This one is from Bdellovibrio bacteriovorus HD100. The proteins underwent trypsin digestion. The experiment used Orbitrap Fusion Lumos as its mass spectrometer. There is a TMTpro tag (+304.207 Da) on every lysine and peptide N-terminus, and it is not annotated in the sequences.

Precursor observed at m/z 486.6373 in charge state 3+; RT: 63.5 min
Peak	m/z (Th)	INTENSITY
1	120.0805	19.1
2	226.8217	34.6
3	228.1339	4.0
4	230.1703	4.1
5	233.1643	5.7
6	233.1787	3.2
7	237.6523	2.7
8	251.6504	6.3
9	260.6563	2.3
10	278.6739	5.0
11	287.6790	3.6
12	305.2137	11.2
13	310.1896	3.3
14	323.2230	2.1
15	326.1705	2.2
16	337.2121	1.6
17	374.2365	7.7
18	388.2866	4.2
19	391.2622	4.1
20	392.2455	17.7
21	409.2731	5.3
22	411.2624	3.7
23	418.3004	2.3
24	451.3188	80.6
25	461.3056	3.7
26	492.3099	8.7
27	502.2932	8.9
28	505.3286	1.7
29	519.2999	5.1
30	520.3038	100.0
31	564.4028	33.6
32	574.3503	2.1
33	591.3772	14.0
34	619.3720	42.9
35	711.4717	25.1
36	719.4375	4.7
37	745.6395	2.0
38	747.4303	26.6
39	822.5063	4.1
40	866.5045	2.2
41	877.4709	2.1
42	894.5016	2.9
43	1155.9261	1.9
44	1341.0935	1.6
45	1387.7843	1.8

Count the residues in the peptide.
Number of residues: 7.

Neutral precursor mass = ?
Take the m/z, subtract 1.00728, multiply what remains by 3, and you get 1456.890 Da.

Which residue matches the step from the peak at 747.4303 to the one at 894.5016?
Observed 147.0713, residue mass 147.0684, matched to phenylalanine (F).

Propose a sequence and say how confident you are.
{"SQVQFLK": 0.99}

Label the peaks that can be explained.
F immonium 120.0805, internal-QV 228.1339, cleaved tag 305.2137, b1 392.2455, y1 451.3188, a2 492.3099, b2-H2O 502.2932, b2 520.3038, y2 564.4028, a3 591.3772, b3 619.3720, y3 711.4717, a4 719.4375, b4 747.4303, y4-NH3 822.5063, a5 866.5045, b5-NH3 877.4709, b5 894.5016

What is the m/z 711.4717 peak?
Peak at m/z 711.4717, assigned y3: the last 3 residues (FLK), charge 1+.

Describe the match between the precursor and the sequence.
The mass error is +0.1 ppm, as the calculated m/z is 486.6372.

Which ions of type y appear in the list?
y1, y2 and y3.

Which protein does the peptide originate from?
Methylmalonate-semialdehyde dehydrogenase (mmsA, Q6MMT9), residues 326 to 332.